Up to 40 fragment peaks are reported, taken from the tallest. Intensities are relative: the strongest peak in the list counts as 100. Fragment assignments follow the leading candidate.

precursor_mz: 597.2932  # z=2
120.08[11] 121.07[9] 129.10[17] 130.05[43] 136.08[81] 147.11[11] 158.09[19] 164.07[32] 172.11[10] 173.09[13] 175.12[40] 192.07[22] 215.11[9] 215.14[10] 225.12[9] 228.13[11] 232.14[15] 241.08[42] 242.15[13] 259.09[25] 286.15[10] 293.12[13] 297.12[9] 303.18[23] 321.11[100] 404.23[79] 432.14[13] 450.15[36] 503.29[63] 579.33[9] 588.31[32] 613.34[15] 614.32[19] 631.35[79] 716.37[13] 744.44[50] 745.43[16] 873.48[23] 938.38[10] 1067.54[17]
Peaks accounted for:
y1+ +R 175.12
y2+ +G 232.14
y3+ +A 303.18
y4+ +T 404.23
y5+ +V 503.29
y6+ +Q 631.35
y7+ +L 744.44
y8+ +E 873.48
b1+ +[Formyl]-Y 192.07
b2+ +E 321.11
b3+ +E 450.15
y1-NH3+ 158.09
y2-NH3+ 215.11
y3-NH3+ 286.15
y6-H2O+ 613.34
y6-NH3+ 614.32
b3-H2O+ 432.14
a1+ 164.07
a2+ 293.12
TA internal 173.09
QV internal 228.13
EE-H2O internal 241.08
LQ internal 242.15
EE internal 259.09
imm(Y) 136.08
Shortlist:
1. [Formyl]-YEELQVTAGR, strong, 90%
Modifications: formylation on the N-terminus; Theoretical neutral mass: 1192.5724 Da; Intensity explained: 79%; Backbone bonds with an ion: 9 of 9; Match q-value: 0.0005; Stretches of unproven order: none

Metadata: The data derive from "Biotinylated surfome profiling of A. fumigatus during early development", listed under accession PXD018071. Sample origin: Aspergillus fumigatus CEA10. Sample details: strain: CEA10; extract: SDS buffer extract. enzyme=trypsin. The instrument was Q Exactive HF.